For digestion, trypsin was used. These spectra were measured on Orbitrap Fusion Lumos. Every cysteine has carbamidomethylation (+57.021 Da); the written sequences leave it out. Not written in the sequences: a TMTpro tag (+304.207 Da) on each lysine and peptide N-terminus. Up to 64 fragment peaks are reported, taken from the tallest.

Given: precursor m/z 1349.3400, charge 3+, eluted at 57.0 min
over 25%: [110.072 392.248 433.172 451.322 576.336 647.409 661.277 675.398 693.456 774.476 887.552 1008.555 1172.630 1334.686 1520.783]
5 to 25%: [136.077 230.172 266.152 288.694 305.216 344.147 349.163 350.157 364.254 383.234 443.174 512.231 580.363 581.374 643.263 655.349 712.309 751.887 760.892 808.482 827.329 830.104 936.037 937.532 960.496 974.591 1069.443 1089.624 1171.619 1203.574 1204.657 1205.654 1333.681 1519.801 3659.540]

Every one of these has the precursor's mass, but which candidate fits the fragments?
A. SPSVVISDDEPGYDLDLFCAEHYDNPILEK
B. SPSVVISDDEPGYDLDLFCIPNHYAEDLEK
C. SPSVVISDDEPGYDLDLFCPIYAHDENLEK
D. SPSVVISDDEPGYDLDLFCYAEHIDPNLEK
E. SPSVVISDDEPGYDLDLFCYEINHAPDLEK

Best fit: B
Matched b and y ions: 12 for A, 17 for B, 12 for C, 12 for D and 13 for E.

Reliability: 0.99
Fragment matches:
- 110.072: Imm-H
- 136.077: Imm-Y
- 305.216: intact tag
- 344.147: int DLD
- 349.163: int PNH
- 364.254: a1
- 383.234: int PSVV
- 392.248: b1
- 433.172: int PGYD
- 451.322: y1
- 512.231: int PNHY
- 576.336: b3
- 580.363: y2
- 647.409: a4
- 675.398: b4
- 693.456: y3
- 712.309: int PNHYAE
- 751.887: y10-17^2
- 774.476: b5
- 808.482: y4
- 887.552: b6
- 937.532: y5
- 974.591: b7
- 1008.555: y6
- 1089.624: b8
- 1171.619: y7
- 1172.630: y7 13C
- 1204.657: b9
- 1333.681: b10
- 1334.686: b10 13C
- 1519.801: y10